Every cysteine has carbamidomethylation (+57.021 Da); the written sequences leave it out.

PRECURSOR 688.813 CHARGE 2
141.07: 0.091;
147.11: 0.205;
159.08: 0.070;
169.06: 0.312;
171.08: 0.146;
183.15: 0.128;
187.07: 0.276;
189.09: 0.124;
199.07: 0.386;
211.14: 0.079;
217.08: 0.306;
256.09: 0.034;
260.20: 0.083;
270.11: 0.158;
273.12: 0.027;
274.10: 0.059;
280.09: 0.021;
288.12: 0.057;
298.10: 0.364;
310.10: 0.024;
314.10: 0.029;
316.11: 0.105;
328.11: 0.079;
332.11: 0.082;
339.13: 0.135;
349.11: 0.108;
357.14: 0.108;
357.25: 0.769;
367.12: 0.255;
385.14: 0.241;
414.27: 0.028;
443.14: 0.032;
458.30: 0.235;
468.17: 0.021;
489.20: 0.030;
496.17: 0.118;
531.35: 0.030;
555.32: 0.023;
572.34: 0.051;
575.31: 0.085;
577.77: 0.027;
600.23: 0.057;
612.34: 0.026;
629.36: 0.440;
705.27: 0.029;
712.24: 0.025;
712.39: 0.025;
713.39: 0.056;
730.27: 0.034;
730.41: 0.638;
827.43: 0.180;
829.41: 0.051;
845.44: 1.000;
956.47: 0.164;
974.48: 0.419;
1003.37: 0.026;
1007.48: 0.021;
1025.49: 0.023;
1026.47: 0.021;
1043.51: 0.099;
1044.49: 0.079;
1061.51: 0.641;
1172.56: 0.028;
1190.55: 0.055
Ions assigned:
147.11,y1+ +K
260.20,y2+ +I
357.25,y3+ +P
458.30,y4+ +T
572.34,y5+ +N
629.36,y6+ +G
730.41,y7+ +T
845.44,y8+ +D
974.48,y9+ +E
1061.51,y10+ +S
1190.55,y11+ +E
187.07,b2+ +EG
316.11,b3+ +E
713.39,y7-NH3+
827.43,y8-H2O+
956.47,y9-H2O+
1043.51,y10-H2O+
169.06,b2-H2O+
298.10,b3-H2O+
385.14,b4-H2O+
159.08,a2+
288.12,a3+
183.15,int PI-CO
189.09,int ES-CO
199.07,int ES-H2O
211.14,int PI
217.08,int ES
256.09,int GES-H2O
273.12,int TGN
274.10,int GES
314.10,int SED-H2O
332.11,int SED
Match: EGESEDTGNTPIK (prob. 0.99)
PTMs: none | Calculated monoisotopic mass: 1375.6103 Da | Matched intensity: 80% | Bond coverage: 11 of 12 | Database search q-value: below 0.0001 | Source protein: Uncharacterized protein (B9G79_04680, A0A1Z3N670) | Protein positions: 47-59 | Protein's organism: Bdellovibrio bacteriovorus | Residues the ladder does not order: E1-G2

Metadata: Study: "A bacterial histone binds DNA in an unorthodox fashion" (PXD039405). The sample: organism: Bdellovibrio bacteriovorus; material: cells; extract: whole cell extract; method: Q Exactive, HCD, 120 min gradient. The peptides come from proteins digested with trypsin. For these spectra the fragmentation method was HCD.